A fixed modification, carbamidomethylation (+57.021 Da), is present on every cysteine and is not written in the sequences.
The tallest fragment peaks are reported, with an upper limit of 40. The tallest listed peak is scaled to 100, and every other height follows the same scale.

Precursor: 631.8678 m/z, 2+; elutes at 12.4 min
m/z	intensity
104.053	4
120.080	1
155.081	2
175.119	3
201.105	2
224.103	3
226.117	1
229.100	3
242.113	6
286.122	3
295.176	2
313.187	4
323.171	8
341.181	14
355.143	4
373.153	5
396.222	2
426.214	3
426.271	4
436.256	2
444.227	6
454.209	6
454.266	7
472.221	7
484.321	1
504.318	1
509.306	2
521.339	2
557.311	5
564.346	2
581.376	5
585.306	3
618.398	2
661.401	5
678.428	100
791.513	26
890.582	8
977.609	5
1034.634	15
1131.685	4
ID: MPGSVIPPPLVR, probability 99%
Mods: none; Molecular formula: C58H99N15O14S; Theoretical neutral mass: 1261.7217 Da; Mass error: -0.5 ppm; Matched intensity: 89%; Backbone bonds with an ion: 9 of 11; Observed mass: 1261.721 Da; Residues the ladder does not order: P9-V11
Fragment assignments: y1 = 175.119, y4 = 484.321, y5 = 581.376, y6 = 678.428, y7 = 791.513, y8 = 890.582, y9 = 977.609, y10 = 1034.634, y11 = 1131.685, b2 = 229.100, b3 = 286.122, b4 = 373.153, b5 = 472.221, b6 = 585.306, y5-NH3 = 564.346, y6-NH3 = 661.401, y10-NH3(2+) = 509.306, b4-H2O = 355.143, b5-H2O = 454.209, a2 = 201.105, a5 = 444.227, a6 = 557.311, int PG = 155.081, int PGS-H2O = 224.103, int PGS = 242.113, int PGSV = 341.181, int PGSVI = 454.266, int PPPLV = 504.318, imm. M = 104.053

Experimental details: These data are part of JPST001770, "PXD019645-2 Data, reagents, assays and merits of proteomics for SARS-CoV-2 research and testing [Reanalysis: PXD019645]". enzyme=trypsin. Measurements were performed with Orbitrap Fusion Lumos as the instrument.